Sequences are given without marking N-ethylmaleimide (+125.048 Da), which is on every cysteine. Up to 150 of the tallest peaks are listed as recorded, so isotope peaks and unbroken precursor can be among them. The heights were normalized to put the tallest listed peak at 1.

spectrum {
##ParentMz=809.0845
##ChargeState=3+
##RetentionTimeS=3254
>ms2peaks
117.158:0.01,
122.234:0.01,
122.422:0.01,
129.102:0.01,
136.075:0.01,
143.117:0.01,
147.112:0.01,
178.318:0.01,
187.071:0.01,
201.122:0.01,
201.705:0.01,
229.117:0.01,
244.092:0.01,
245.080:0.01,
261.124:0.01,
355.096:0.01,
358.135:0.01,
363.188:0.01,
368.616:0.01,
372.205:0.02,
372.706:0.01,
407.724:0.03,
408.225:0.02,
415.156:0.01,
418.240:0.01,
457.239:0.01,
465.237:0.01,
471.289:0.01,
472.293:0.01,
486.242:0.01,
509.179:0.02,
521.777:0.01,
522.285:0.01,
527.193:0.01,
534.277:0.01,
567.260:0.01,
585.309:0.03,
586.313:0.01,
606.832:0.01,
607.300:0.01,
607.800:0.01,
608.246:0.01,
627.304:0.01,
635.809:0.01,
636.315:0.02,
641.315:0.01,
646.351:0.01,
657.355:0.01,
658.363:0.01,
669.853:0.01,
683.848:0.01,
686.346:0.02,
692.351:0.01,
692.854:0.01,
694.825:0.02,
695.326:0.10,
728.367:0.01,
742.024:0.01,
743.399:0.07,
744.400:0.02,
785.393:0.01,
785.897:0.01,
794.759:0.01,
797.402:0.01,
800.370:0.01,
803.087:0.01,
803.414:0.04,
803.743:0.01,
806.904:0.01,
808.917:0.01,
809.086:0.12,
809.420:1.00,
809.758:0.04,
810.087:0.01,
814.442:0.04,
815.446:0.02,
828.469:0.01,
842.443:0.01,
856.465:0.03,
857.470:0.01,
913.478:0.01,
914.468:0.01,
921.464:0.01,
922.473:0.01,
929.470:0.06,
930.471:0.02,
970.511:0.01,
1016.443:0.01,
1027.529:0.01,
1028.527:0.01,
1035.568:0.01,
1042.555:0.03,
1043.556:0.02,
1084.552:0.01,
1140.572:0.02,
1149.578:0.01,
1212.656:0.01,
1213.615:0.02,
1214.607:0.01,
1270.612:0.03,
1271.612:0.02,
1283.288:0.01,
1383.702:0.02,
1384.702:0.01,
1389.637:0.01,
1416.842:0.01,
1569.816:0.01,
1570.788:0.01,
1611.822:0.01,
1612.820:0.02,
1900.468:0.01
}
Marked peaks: y1 147.112, y3 418.240, y5 646.351, y6 743.399, y6²⁺ 372.205, y7 814.442, y7²⁺ 407.724, y8 929.470, y8²⁺ 465.237, y9 1042.555, y9²⁺ 521.777, y11 1212.656, y11²⁺ 606.832, y14²⁺ 728.367, y16²⁺ 785.393, b4 486.242, b5 585.309, b6 686.346, b8 856.465, b9 913.478, b9²⁺ 457.239, b10 970.511, b11 1027.529, b12 1084.552, b13²⁺ 607.300, b14 1270.612, b14²⁺ 635.809, b15 1383.702, b15²⁺ 692.351, b17 1611.822, y1-H2O 129.102, y7-NH3 797.402, b7-H2O²⁺ 363.188, b14-NH3²⁺ 627.304, b15-NH3²⁺ 683.848, a6 658.363, a8 828.469, precursor-H2O³⁺ 803.087, precursor-NH3³⁺ 803.414, precursor³⁺ 809.086, internal-GE 187.071, internal-TV 201.122, internal-LD 229.117, internal-GGE 244.092, y6²⁺ M+1 372.706, y7²⁺ M+1 408.225, b5 M+1 586.313, b13²⁺ M+1 607.800, b14²⁺ M+1 636.315, y6 M+1 744.400, y16²⁺ M+1 785.897, precursor-NH3³⁺ M+1 803.743, y7 M+1 815.446, b8 M+1 857.470, y8 M+1 930.471, b11 M+1 1028.527, y9 M+1 1043.556, b14 M+1 1271.612, b15 M+1 1384.702, b17 M+1 1612.820
Leading candidate: RNNTVTGIGGGGEGLLDAPIDRDK
P(correct): 99%
Modifications: none
Intensity explained: 39%
Measured neutral mass: 2424.232 Da
Order taken from the database: R1-T4, G7-I8, I20-D21, R22-D23

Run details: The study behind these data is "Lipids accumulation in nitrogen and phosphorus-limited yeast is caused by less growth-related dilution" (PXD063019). The study covers Yarrowia lipolytica and Rhodotorula toruloides. Recorded for this sample: strain: IFO0880; material: cells; method: label-free data-dependent acquisition, Orbitrap Fusion Lumos. Proteins were cut into peptides with trypsin. Peptide fragmentation: HCD.